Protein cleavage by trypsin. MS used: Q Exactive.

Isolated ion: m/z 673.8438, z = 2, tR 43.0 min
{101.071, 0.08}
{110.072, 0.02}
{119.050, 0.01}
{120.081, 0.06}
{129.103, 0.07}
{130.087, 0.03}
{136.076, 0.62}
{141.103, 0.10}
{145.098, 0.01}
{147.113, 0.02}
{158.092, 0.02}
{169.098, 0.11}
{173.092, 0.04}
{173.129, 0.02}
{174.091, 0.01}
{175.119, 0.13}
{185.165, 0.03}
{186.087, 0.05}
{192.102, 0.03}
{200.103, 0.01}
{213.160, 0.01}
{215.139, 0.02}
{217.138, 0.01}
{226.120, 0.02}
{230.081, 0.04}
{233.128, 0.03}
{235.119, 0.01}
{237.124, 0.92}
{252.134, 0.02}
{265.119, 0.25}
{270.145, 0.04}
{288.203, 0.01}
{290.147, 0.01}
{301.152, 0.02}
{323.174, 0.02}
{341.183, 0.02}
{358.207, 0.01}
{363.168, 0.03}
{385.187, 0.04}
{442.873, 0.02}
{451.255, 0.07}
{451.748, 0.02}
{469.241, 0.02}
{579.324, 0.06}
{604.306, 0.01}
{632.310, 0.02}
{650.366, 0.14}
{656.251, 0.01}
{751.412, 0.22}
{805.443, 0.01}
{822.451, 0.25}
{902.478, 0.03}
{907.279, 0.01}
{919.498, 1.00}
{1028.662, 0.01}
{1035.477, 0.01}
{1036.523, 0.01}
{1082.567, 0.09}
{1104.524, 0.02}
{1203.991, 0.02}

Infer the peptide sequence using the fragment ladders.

The precursor m/z of 673.8438 at charge 2+ translates to a neutral mass of 1345.673 Da.

Here is the y series, read from the C-terminus and starting from water plus a proton (19.018):
y1 175.119: +156.101 = R
y2 288.203: +113.084 = L/I
y4 579.324: +291.121 = a gap, perhaps Q + Y
y5 650.366: +71.042 = A
y6 751.412: +101.046 = T
y7 822.451: +71.039 = A
y8 919.498: +97.047 = P
y9 1082.567: +163.069 = Y
How far from the last y ion to MH+? 264.11 = a gap, perhaps T + Y

The steps fix [264.11]YPATA[291.121]LR, where a mass stands for residues that they leave open. Any L could be I.

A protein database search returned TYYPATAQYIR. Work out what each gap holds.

Gap 264.11 -> TY (264.111)
Gap 291.121 -> QY (291.122)
Total: 1345.667 Da calculated, 1345.673 Da from the precursor.

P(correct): 99%
Peak identities:
mz,ion
101.071,immonium Q
136.076,immonium Y
141.103,internal PA-CO
145.098,internal AT-CO
158.092,y1-NH3
169.098,internal PA
173.092,internal AT
175.119,y1
200.103,internal AQ
237.124,a2
252.134,internal PAT-H2O
265.119,b2
270.145,internal PAT
288.203,y2
301.152,internal TAQ
341.183,internal PATA
363.168,internal AQY
469.241,internal PATAQ
579.324,y4
650.366,y5
751.412,y6
822.451,y7
902.478,y8-NH3
919.498,y8
1082.567,y9